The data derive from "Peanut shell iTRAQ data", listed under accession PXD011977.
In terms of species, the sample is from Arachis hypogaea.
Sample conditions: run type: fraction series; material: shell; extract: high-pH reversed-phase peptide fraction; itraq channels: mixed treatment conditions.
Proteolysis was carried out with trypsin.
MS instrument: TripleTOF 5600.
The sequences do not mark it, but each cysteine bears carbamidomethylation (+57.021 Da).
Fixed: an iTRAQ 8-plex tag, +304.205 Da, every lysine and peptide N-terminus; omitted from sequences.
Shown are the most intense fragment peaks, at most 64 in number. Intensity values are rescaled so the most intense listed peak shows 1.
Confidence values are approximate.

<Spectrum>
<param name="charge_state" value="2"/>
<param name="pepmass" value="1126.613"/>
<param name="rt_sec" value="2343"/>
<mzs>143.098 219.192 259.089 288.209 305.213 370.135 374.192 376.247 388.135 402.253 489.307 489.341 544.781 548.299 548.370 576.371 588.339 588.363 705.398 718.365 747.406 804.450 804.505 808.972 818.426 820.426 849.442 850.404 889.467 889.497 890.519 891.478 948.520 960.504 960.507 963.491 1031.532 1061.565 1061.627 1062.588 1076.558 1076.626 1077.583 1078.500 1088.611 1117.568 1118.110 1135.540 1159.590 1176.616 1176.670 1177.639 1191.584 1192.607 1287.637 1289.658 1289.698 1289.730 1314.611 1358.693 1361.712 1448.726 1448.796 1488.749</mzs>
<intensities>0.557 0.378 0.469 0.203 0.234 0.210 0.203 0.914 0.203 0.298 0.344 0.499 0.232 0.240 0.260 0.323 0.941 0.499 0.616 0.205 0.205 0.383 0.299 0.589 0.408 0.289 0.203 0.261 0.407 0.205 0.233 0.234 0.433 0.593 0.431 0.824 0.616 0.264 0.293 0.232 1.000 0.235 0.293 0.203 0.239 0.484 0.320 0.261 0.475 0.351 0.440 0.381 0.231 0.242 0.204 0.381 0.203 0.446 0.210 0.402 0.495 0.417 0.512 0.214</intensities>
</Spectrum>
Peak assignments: y4 (402.253); y6 +SV (588.339); y9 +PYD (963.491); y10 +L (1076.558); y11 +D (1191.584); y13 +GI (1361.712); y14 +S (1448.726); b1 +A (376.247); b2 +L (489.341); b3 +S (576.371); b4 +E (705.398); b7 +VSG (948.520); b8 +I (1061.627); b10 +DL (1289.730); y12-NH3 (1287.637); a3 (548.370); precursor-NH3^2+ (1118.110); whole tag (305.213)
Shortlist:
1) ALSEVSGIDLPYDSVGAVR 0.99
Modified residues: only the fixed ones | Theoretical neutral mass: 2251.2003 Da | Source protein: NADH dehydrogenase [ubiquinone] iron-sulfur protein 1, mitochondrial (Ahy_B03g062966, A0A444ZVU5) | Protein positions: 571-589 | Measured neutral mass: 2251.211 Da | Residues whose order the peaks leave open: P11-D13, S14-V15, G16-R19